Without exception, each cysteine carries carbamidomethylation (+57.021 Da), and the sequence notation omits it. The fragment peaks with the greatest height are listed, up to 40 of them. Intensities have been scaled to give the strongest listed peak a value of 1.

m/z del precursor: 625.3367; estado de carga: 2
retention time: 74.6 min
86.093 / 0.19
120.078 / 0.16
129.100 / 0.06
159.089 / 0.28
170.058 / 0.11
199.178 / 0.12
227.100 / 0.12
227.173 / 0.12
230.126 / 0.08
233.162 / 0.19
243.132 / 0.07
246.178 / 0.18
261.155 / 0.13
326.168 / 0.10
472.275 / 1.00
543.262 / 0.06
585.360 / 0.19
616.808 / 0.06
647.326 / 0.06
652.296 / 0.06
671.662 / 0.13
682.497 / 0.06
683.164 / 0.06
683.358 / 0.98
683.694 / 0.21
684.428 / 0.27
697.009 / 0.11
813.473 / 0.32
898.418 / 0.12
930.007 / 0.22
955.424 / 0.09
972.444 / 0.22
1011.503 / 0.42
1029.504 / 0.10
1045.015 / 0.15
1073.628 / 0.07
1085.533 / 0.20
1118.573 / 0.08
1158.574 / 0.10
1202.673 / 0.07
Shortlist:
  LFLDTANLTEI: low
Peak identities:
F immonium	120.078
a2	233.162
y2-H2O	243.132
b2	261.155
b10	1118.573

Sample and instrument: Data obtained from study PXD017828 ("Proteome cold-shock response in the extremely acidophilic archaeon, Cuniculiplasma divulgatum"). Sample from Cuniculiplasma divulgatum. Conditions of this sample: strain: S5 (JCM 30642T); material: cells; medium: modified DSMZ medium 88. Protein digestion was performed with trypsin.